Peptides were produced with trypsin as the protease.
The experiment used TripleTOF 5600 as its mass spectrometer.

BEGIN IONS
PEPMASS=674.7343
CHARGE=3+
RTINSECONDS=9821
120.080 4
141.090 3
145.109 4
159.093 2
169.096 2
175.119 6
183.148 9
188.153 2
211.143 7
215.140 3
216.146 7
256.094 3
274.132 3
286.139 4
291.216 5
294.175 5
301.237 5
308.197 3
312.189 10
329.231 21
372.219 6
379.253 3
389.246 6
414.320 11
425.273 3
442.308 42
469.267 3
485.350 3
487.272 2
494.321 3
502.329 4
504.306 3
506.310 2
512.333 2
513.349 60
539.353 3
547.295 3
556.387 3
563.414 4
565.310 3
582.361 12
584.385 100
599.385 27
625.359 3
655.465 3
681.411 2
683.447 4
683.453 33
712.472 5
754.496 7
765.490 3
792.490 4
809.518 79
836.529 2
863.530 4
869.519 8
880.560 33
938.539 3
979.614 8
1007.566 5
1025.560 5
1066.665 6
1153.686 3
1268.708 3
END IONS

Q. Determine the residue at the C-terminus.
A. Arginine, i.e. R.

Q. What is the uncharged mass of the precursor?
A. That works out to 2021.181 Da: (m/z − 1.00728) × 3.

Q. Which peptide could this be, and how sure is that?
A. (+144.10)-ALLAAVADSSVAPLPITLR
Confidence in the match: 99%

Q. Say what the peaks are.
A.
175.119,y1 +R
389.246,y3 +TL
502.329,y4 +I
599.385,y5 +P
712.472,y6 +L
809.518,y7 +P
880.560,y8 +A
979.614,y9 +V
1066.665,y10 +S
1153.686,y11 +S
1268.708,y12 +D
216.146,b1 +(+144.10)-A
329.231,b2 +L
442.308,b3 +L
513.349,b4 +A
584.385,b5 +A
683.453,b6 +V
754.496,b7 +A
869.519,b8 +D
372.219,y3-NH3
582.361,y5-NH3
792.490,y7-NH3
863.530,y8-NH3
938.539,b9-H2O
1025.560,b10-H2O
188.153,a1
301.237,a2
414.320,a3
556.387,a5
169.096,int AP
183.148,int PL-CO
211.143,int PL
215.140,int IT
286.139,int VAD
308.197,int PLP
312.189,int PIT
425.273,int LPIT
145.109,intact tag

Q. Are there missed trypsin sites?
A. No missed cleavages.

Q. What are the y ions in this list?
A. y1, y3, y4, y5, y6, y7, y8, y9, y10, y11 and y12.

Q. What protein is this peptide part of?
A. Aminopeptidase N (DN052_00110, A0A2W1K3T0), residues 581 to 599.

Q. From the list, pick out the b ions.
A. b1, b2, b3, b4, b5, b6, b7 and b8.